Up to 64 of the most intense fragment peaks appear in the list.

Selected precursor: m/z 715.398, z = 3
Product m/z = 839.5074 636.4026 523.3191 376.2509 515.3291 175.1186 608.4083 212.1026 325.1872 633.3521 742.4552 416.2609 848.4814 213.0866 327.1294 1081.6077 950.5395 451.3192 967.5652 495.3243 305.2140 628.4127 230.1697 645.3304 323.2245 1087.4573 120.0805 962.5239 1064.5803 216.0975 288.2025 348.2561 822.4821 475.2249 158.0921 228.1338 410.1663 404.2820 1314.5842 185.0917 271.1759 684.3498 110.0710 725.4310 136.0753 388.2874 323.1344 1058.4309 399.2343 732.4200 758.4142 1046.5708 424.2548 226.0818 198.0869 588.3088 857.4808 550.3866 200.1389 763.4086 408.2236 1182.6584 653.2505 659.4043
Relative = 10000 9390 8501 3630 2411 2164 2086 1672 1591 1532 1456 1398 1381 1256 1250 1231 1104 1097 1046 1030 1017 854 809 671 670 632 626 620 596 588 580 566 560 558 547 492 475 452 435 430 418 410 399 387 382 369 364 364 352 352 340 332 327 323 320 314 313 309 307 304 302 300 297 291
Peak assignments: 175.12 (y1), 288.20 (y2), 416.26 (y3), 515.33 (y4), 628.41 (y5), 742.46 (y6), 839.51 (y7), 967.57 (y8), 1081.61 (y9), 1182.66 (y10), 376.25 (b1), 523.32 (b2), 636.40 (b3), 848.48 (b5), 962.52 (b6), 158.09 (y1-NH3), 271.18 (y2-NH3), 399.23 (y3-NH3), 725.43 (y6-NH3), 822.48 (y7-NH3), 950.54 (y8-NH3), 1064.58 (y9-NH3), 348.26 (a1), 495.32 (a2), 608.41 (a3), 185.09 (int. PD-CO), 198.09 (int. NT-H2O), 200.14 (int. NI-CO), 212.10 (int. PN), 213.09 (int. PD), 216.10 (int. NT), 228.13 (int. NI), 325.19 (int. PNI), 327.13 (int. PDN), 424.25 (int. PNIV), 120.08 (imm. F), 305.21 (cleaved tag)
Putative peptide: (+304.21)-AFLPDNTNQPNIVQLR (very strong, 99%)
PTMs: a TMTpro tag on the N-terminus
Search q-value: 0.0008
Protein's organism: Mus musculus
Stretches of unproven order: P4-D5

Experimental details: Sampled organism(s): Mus musculus. Sample details: material: chondrocytes; extract: total protein (unenriched); fraction: 09. The protein sample was treated with trypsin for digestion. MS used: Orbitrap Fusion Lumos.